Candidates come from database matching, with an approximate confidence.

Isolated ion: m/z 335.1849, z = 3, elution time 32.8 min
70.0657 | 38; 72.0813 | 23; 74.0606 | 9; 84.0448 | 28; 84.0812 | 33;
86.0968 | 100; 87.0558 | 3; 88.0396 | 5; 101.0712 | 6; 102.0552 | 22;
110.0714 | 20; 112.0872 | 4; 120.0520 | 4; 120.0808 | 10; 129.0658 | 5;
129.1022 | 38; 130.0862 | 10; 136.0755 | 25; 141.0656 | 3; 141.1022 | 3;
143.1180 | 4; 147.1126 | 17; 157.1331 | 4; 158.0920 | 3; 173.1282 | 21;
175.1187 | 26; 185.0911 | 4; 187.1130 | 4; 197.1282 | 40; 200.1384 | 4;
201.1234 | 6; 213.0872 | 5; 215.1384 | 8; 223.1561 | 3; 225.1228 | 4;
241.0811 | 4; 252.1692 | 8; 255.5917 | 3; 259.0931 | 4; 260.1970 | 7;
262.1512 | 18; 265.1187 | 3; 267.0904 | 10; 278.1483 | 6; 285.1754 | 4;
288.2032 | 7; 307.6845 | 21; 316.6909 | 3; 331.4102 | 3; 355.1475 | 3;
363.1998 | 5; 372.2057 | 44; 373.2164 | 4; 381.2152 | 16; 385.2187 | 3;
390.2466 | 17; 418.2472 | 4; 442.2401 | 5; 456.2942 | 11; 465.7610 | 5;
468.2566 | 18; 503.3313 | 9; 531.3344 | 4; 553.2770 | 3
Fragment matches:
mz,ion
86.10,Imm-L/I
372.21,y6-H2O 2+
84.08,Imm-K-NH3
84.04,Imm-E-H2O
175.12,y1
102.06,a1
307.68,y5-H2O 2+
262.15,y2
390.25,y3
381.22,y6 2+
503.33,y4
252.17,y4 2+
215.14,a2
225.12,b2-H2O
112.09,Imm-R-NH3
187.11,y3-NH3 2+
373.22,y3-NH3
158.09,y1-NH3
316.69,y5 2+
Proposed sequence: ELEEIKSR, probability 98%
Modifications: none | Formula: C42H74N12O16 | Theoretical neutral mass: 1002.5346 Da | Precursor mass error: -1.7 ppm | Intensity explained: 47% | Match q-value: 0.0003 | Protein's organism: Homo sapiens | Neutral mass: 1002.533 Da | Order not fixed by the main ion series: E1-L2

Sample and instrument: The analysed material came from Homo sapiens. Experimental condition: strain: HSkMC; material: skeletal muscle cells; genotype: overexpression of Flag-tagged cFeimin; treatment: adenoviral infection; bait Flag-cFeimin; time: 48 h differentiation; extract: anti-Flag (DYKDDDK) agarose pull-down; fraction: gel region 75-150 kDa. Proteolytic enzyme: trypsin. How were the spectra acquired? On Orbitrap Fusion, using HCD.